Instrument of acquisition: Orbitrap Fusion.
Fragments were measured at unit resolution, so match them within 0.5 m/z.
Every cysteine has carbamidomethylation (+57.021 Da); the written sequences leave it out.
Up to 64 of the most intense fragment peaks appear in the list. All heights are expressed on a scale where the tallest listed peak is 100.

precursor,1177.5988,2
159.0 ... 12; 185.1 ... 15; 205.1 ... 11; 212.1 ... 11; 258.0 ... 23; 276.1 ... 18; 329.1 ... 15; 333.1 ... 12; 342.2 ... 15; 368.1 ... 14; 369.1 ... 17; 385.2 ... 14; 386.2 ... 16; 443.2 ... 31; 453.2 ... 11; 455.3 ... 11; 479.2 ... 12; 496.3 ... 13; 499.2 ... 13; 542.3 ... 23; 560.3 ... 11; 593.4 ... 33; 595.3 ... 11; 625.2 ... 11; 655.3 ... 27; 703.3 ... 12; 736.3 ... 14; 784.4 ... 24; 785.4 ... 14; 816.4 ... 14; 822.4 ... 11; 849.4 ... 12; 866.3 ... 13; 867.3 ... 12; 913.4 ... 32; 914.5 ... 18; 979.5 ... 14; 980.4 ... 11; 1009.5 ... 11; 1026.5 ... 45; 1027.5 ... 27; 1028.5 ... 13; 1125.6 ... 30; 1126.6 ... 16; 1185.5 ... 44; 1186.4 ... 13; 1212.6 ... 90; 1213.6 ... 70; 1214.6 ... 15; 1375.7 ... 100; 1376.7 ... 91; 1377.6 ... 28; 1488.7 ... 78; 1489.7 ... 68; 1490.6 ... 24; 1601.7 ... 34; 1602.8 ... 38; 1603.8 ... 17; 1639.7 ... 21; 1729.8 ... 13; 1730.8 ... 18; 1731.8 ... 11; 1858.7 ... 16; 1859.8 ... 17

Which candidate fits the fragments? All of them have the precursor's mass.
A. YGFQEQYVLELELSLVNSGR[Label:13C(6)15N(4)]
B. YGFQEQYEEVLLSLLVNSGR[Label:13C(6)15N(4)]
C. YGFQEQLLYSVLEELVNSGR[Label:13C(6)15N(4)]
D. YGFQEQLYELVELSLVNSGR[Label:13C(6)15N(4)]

C - YGFQEQLLYSVLEELVNSGR[Label:13C(6)15N(4)].

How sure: 99%
Marked peaks:
* 185.1 = y1
* 329.1 = y3
* 368.1 = b3
* 443.2 = y4
* 479.2 = b4-NH3
* 496.3 = b4
* 542.3 = y5
* 625.2 = b5
* 655.3 = y6
* 736.3 = b6-NH3
* 784.4 = y7
* 785.4 = y7 13C
* 849.4 = b7-NH3
* 866.3 = b7
* 913.4 = y8
* 914.5 = y8 13C
* 979.5 = b8
* 980.4 = b8 13C
* 1009.5 = y9-NH3
* 1026.5 = y9
* 1027.5 = y9 13C
* 1125.6 = y10
* 1126.6 = y10 13C
* 1212.6 = y11
* 1213.6 = y11 13C
* 1375.7 = y12
* 1376.7 = y12 13C
* 1488.7 = y13
* 1489.7 = y13 13C
* 1601.7 = y14
* 1602.8 = y14 13C
* 1729.8 = y15